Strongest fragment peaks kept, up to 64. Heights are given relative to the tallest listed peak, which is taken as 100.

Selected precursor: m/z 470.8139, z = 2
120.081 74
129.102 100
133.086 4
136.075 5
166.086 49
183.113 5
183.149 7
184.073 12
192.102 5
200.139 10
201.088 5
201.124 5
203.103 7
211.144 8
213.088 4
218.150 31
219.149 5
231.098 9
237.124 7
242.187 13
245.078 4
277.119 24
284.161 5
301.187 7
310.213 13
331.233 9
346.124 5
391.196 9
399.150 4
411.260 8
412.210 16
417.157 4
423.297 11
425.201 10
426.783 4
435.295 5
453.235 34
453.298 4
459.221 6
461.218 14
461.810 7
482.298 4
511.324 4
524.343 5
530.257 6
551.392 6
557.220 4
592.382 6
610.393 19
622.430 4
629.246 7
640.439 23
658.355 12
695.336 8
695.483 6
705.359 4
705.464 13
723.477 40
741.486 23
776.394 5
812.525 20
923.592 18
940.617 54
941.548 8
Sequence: KATPLVLKA 0.99
PTMs: none
Monoisotopic mass: 939.6117 Da
Explained intensity: 37%
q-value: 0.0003
Source protein: Ectonucleoside triphosphate diphosphohydrolase 6 (ENTPD6, O75354)
Residues: 173-181
Protein's organism: Homo sapiens
Interpreted peaks: y2+ +KA = 218.150; y3+ +L = 331.233; y6+ +PLV = 640.439; y7+ +T = 741.486; y8+ +A = 812.525; b2+ +KA = 200.139; b3+ +T = 301.187; b5+ +PL = 511.324; b6+ +V = 610.393; b7+ +L = 723.477; y2-NH3+ = 201.124; b2-NH3+ = 183.113; b3-NH3+ = 284.161; b6-H2O+ = 592.382; b7-H2O+ = 705.464; a7+ = 695.483; p-H2O++ = 461.810; p+ = 940.617; int(PLV) = 310.213; int(TPLV) = 411.260; int(PLVL) = 423.297; int(PLVLK) = 551.392

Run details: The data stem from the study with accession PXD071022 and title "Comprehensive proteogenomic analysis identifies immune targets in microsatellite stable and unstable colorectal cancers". Sample organism: Homo sapiens. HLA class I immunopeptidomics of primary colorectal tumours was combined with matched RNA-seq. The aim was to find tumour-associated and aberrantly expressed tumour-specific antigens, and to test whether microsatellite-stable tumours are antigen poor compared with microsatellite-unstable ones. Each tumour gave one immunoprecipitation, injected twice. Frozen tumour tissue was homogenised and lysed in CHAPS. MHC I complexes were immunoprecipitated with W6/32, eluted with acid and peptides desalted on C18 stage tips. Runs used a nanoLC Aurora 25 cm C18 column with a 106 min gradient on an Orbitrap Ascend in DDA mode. Recorded for this sample: material: primary tumor tissue (large intestine); clinical group: colorectal adenocarcinoma; extract: HLA class I peptides (W6/32 immunoprecipitation). The peptides were not produced by a protease digestion step. The instrument in this experiment was Orbitrap Ascend.